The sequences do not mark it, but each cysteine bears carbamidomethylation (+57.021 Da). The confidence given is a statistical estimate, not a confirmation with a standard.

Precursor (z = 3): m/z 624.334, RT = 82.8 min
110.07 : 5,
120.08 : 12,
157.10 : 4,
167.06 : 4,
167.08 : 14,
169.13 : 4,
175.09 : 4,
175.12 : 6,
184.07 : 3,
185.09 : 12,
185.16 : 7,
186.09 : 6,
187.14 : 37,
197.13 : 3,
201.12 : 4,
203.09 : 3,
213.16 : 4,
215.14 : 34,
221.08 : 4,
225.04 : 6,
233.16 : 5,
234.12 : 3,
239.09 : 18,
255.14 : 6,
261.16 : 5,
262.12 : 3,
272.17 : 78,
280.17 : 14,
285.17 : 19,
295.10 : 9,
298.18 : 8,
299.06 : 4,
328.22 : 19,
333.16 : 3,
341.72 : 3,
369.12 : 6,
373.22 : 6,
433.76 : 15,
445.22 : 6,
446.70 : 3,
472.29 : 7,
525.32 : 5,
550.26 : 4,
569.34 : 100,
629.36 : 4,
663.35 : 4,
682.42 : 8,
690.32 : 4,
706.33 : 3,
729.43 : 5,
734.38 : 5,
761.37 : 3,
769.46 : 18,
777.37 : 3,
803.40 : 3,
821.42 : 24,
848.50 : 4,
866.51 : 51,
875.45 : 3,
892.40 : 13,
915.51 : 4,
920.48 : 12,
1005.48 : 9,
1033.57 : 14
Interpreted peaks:
120.08 imm F
157.10 int. PS-CO
167.08 int. PS-H2O
169.13 int. PV-CO
175.09 a(2)
175.12 y(1)
185.09 int. PS
197.13 int. PV
201.12 int. SL
203.09 b(2)
234.12 int. NF-CO
255.14 y(2)-NH3
262.12 int. NF
272.17 y(2)
280.17 int. LPS-H2O
285.17 y(5)++
298.18 int. LPS
333.16 int. NFA
341.72 y(6)++
373.22 y(3)
433.76 y(8)++
445.22 b(3)
446.70 b(7)++
472.29 y(4)
569.34 y(5)
682.42 y(6)
706.33 b(5)
769.46 y(7)
777.37 b(6)
848.50 y(8)-H2O
866.51 y(8)
892.40 b(7)
1005.48 b(8)
Rank 1: MAK[+114.0429]NFADLPSLPVTPR
Certainty: 0.99
Also possible: -
Elemental formula: C83H135N23O24S | Monoisotopic mass: 1869.9771 Da | Cleavages seen: 13 of 15 | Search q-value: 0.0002 | Observed mass: 1869.980 Da | Stretches of unproven order: M1-A2, N4-F5
Probably co-isolated: TILVSALYDPR (2+, m/z 624.35): b(2) 215.14, b(3) 328.22, y(4) 550.26, y(5) 663.35, y(6) 734.38, y(7) 821.42, y(8) 920.48, y(9) 1033.57

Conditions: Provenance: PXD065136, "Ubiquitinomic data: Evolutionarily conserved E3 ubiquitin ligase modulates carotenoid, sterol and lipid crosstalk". Sample source (organism): Phaffia rhodozyma. The study asks how the E3 ubiquitin ligase PTR1 regulates carotenoid, sterol and lipid metabolism in the astaxanthin-producing yeast Xanthophyllomyces dendrorhous. Ubiquitinated peptides from wild-type strain CBS 6938 cells were compared with those from a PTR1-disrupted mutant. Conditions of this sample: strain: CBS 6938; genotype: wild type; material: cells; time: 12 h culture; extract: K-ε-GG ubiquitin remnant peptide enrichment. Peptides were generated by digestion with trypsin. The fragmentation method was HCD, and the measurements were made on Q Exactive HF-X.